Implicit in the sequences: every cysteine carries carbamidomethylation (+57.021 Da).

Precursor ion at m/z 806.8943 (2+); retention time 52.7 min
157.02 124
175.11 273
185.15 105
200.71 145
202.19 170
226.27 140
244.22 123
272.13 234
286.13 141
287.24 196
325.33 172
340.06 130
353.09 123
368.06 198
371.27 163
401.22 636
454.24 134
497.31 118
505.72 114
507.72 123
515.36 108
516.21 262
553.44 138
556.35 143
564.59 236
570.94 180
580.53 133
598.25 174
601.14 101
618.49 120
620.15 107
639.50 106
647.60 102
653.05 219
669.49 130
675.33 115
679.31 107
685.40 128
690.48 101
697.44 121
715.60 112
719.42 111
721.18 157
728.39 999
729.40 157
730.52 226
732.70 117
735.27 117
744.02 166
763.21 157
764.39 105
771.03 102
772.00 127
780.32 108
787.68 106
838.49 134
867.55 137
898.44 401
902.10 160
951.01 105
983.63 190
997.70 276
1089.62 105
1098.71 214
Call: SGGLAETVAVPDDPER (99%)
Elemental formula: C67H109N19O27
Calculated mass: 1611.7740 Da
Share of listed intensity explained: 39%
Bonds covered: 8 of 15
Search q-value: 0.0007
Order taken from the database: S1-G3, L4-E6, A9-V10, P11-D12, P14-E15
Identified fragments:
175.11,y1
202.19,b3
287.24,a4 or y2-NH3
401.22,y3
497.31,b6-H2O
515.36,b6
516.21,y4
598.25,b7-H2O
697.44,b8-H2O or y13-H2O++
728.39,y6
729.40,y6 isotope
867.55,b10-H2O
898.44,y8
997.70,y9
1098.71,y10

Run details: The sample derives from Methylorubrum extorquens PA1. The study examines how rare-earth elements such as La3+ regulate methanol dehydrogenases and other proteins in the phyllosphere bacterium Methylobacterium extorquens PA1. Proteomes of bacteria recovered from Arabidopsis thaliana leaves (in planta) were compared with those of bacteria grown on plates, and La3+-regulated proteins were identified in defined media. Sample details: strain: PA1; material: bacterial cells. Digestion protease: trypsin. Fragmentation by HCD; spectra measured on Orbitrap Fusion. Expect fragment mass errors of up to 0.5 m/z.